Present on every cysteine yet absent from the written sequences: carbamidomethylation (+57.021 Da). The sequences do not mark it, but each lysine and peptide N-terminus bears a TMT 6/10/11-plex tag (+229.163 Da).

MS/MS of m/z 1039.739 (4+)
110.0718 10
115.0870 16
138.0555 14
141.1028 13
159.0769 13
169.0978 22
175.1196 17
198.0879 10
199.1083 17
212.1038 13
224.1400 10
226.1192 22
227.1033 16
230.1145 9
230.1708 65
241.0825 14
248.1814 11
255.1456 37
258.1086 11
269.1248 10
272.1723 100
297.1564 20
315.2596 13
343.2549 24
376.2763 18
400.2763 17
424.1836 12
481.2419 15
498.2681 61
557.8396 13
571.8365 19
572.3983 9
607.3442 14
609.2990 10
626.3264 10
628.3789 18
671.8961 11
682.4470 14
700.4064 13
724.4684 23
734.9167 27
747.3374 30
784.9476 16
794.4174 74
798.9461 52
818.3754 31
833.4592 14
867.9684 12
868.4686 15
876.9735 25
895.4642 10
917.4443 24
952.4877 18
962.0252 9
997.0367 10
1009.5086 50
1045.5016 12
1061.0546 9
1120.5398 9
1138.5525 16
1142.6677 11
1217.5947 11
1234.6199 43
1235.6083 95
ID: no peptide assigned

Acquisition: Species of origin: Mus musculus. Sample conditions: strain: C57BL/6J; material: pancreatic islets.